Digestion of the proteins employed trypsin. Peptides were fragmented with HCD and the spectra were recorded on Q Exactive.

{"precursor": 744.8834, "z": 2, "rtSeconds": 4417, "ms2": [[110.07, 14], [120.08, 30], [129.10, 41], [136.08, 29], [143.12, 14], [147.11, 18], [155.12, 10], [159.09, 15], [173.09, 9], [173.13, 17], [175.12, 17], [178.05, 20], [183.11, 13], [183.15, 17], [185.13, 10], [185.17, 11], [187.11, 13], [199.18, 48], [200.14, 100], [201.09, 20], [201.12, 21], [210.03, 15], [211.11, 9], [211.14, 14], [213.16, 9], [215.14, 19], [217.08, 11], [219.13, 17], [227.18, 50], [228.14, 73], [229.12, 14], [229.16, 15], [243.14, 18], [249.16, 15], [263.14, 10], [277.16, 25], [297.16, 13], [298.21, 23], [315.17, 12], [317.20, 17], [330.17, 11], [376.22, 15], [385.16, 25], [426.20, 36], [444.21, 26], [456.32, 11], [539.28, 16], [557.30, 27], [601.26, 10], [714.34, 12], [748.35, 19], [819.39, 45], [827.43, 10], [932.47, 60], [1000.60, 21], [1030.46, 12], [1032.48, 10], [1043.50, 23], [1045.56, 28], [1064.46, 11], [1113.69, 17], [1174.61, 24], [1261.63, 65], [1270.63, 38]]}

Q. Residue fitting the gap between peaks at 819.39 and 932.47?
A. With a residue mass of 113.08, leucine or isoleucine (L/I) matches the gap of 113.08.

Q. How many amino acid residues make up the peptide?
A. It has 13 residues.

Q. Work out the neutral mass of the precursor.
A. The m/z less the proton mass (1.00728), all multiplied by 2, is 1487.752 Da.

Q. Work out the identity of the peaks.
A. 185.13 [internal LA], 199.18 [internal IL-28], 200.14 [a2], 201.12 [y2-18], 211.11 [b2-17], 215.14 [internal EI-28], 217.08 [internal SE], 219.13 [y2], 227.18 [internal IL], 228.14 [b2], 243.14 [internal EI], 297.16 [b3-18], 298.21 [internal ILA], 315.17 [b3], 330.17 [y3-18], 426.20 [b4-18], 444.21 [b4], 539.28 [b5-18], 557.30 [b5], 748.35 [y6], 819.39 [y7], 932.47 [y8], 1045.56 [y9], 1174.61 [y10], 1261.63 [y11], 1270.63 [b11]

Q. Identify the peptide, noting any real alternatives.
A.
1. NLSEILADREEIS - confident, 99%

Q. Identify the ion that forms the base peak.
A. Peak at m/z 200.14, assigned a2: the first 2 residues (NL), charge 1+, minus CO.

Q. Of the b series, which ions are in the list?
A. b2, b3, b4, b5 and b11.

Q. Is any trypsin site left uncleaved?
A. 1 missed: after R9.

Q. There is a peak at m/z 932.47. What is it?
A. m/z 932.47: y8, the last 8 residues (LADREEIS), charge 1+.